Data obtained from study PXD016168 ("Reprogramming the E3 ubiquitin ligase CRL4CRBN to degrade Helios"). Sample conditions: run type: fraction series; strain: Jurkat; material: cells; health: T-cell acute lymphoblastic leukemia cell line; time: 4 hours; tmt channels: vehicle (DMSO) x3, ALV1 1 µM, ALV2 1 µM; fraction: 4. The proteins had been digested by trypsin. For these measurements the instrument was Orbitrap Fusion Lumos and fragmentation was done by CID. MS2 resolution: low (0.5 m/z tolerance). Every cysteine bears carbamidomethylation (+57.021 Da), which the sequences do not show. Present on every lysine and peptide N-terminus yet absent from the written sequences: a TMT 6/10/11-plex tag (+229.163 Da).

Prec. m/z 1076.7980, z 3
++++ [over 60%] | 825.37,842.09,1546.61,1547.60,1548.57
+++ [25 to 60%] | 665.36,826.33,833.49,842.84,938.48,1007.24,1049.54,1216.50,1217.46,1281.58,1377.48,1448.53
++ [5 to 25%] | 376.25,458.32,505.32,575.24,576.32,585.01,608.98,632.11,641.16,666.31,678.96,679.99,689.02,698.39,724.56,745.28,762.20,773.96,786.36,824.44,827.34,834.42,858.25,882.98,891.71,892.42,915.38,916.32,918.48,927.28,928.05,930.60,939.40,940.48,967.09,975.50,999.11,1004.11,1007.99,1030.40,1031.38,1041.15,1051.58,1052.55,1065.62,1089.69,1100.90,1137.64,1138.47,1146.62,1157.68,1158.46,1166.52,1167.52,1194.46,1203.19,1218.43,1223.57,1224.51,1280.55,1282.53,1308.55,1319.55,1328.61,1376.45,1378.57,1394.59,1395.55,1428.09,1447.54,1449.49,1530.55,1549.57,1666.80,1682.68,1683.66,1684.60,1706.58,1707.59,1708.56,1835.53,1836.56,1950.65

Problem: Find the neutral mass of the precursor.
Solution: 3227.372 Da, which is the difference m/z − 1.00728 multiplied by 3.

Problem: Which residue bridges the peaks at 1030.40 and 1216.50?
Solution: Observed difference: 186.10. Matching residue: tryptophan (W). Residue mass: 186.08.

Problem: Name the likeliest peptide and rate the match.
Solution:
1. DDDPNEDWCAVCQNGGDLLCCEK, probability 99%

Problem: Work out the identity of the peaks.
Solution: 376.25 [y1], 458.32 [b6++], 505.32 [y2], 575.24 [b3], 576.32 [b3 13C], 665.36 [y3], 666.31 [y3 13C], 762.20 [y11++], 773.96 [b11++], 786.36 [b5], 825.37 [y4], 826.33 [y4 13C], 842.09 [y12++], 891.71 [y13++], 915.38 [b6], 916.32 [b6 13C], 927.28 [y14++], 938.48 [y5], 939.40 [y5 13C], 1007.24 [y15++], 1030.40 [b7], 1031.38 [b7 13C], 1051.58 [y6], 1052.55 [y6 13C], 1089.69 [b17++], 1157.68 [y17++], 1166.52 [y7], 1167.52 [y7 13C], 1216.50 [b8], 1217.46 [b8 13C], 1223.57 [y8], 1224.51 [y8 13C], 1280.55 [y9], 1376.45 [b9], 1394.59 [y10], 1447.54 [b10], 1546.61 [b11], 1682.68 [y12], 1706.58 [b12], 1707.59 [b12 13C]

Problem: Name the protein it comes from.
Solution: E3 ubiquitin-protein ligase TRIM33 (TRIM33, Q9UPN9), residues 882 to 904.

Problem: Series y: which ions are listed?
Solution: y1, y2, y3, y4, y5, y6, y7, y8, y9, y10, y11, y12, y13, y14, y15 and y17.

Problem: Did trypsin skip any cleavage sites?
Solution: None.